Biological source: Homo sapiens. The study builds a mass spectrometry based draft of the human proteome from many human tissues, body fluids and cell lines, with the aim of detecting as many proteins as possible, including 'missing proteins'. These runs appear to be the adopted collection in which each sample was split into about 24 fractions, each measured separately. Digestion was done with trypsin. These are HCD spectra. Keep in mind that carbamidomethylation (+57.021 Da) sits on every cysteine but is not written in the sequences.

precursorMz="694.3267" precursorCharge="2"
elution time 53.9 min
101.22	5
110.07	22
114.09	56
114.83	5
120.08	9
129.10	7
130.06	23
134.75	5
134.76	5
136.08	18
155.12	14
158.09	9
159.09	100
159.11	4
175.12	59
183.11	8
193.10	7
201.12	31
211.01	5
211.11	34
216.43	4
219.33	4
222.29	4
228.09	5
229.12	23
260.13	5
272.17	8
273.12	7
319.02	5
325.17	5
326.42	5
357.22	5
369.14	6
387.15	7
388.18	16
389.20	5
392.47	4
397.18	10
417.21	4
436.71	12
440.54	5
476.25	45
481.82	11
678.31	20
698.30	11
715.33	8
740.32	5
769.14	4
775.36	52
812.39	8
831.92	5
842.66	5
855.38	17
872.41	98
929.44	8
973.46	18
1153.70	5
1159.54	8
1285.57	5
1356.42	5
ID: [+42.0106]-VSWTPPSDSVDR (confidence 99%)
Modified residues: acetylation on the N-terminus
Protein: Collagen alpha-1(XII) chain (COL12A1, Q99715)
Protein positions: 1403-1414
Species: Homo sapiens
Measured neutral mass: 1386.639 Da
Residues whose order the peaks leave open: V1-S2, S7-D8, S9-D11
Labelled peaks:
ion	m/z
y1	175.12
y4	476.25
y6	678.31
y7	775.36
y7 2+	388.18
y8	872.41
y8 2+	436.71
y9	973.46
y10	1159.54
b2	229.12
y1-NH3	158.09
y2-NH3	273.12
y8-NH3	855.38
b2-H2O	211.11
a1	114.09
a2	201.12
imm W	159.09